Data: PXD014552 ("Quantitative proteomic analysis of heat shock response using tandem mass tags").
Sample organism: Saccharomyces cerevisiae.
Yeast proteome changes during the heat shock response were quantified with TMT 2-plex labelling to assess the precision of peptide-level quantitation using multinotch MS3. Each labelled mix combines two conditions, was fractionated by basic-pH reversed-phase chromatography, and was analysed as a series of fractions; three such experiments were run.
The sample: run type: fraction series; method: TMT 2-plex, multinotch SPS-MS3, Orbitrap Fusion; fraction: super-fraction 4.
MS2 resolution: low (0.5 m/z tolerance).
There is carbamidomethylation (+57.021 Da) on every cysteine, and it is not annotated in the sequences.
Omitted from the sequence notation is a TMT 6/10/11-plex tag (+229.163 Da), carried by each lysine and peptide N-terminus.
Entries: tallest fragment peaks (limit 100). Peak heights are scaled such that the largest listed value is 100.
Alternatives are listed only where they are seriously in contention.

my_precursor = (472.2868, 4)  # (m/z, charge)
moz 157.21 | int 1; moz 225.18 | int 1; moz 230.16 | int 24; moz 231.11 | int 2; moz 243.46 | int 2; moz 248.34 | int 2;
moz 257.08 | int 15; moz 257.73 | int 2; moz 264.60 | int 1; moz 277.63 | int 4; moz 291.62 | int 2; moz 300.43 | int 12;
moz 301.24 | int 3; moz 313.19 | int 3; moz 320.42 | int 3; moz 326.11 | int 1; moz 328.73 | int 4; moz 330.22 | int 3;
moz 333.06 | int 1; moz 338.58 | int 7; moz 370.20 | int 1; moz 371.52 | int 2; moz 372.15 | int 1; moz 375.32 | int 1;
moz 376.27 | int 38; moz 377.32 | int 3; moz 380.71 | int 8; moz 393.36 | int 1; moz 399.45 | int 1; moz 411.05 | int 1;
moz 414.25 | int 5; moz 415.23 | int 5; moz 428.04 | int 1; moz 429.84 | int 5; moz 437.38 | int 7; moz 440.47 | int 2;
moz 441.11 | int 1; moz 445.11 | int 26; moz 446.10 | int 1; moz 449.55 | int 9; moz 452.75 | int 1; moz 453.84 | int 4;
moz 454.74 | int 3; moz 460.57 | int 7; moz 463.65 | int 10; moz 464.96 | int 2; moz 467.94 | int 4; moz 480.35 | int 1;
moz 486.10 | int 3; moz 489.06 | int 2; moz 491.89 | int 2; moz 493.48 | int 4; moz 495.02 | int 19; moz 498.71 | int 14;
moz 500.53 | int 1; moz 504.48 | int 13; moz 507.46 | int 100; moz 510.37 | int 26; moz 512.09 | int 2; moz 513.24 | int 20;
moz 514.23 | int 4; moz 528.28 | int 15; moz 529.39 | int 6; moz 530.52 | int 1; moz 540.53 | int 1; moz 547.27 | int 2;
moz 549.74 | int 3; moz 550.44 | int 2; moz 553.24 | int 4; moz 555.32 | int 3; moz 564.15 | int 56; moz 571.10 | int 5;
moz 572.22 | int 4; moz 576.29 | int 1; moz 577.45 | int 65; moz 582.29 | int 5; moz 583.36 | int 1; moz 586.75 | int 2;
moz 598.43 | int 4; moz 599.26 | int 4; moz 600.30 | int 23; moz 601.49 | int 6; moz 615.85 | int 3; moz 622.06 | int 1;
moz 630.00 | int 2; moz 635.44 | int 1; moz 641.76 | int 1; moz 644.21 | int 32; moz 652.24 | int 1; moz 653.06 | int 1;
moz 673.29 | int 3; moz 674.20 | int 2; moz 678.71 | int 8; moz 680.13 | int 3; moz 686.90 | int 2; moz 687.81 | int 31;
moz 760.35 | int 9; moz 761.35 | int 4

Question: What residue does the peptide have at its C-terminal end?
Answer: That is lysine (K).

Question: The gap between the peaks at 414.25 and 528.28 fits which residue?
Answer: Observed 114.03, residue mass 114.04, matched to asparagine (N).

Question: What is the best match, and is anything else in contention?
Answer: ALNAGKICSHK, secure, 99%

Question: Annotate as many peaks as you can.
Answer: 376.27 [y(1)], 513.24 [y(2)], 257.08 [y(2)++], 600.30 [y(3)], 760.35 [y(4)], 380.71 [y(4)++], 615.85 [y(6)++], 414.25 [b(2)], 528.28 [b(3)], 507.46 [b(6)++], 564.15 [b(7)++], 687.81 [b(9)++], 504.48 [b(10)+++], 510.37 [b(3)-H2O], 644.21 [y(7)++ or b(8)++], 377.32 [y(1) iso1], 514.23 [y(2) iso1], 529.39 [b(3) iso1], 601.49 [y(3) iso1], 761.35 [y(4) iso1]

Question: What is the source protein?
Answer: Pyruvate kinase 1 (CDC19, P00549), residues 167 to 177.

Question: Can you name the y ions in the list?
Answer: y1, y2, y3, y4 and y6.

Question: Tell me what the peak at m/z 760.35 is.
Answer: Ion y(4) is the peak at m/z 760.35: the last 4 residues (CSHK), charge 1+.

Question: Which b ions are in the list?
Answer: b2, b3, b6, b7, b9 and b10.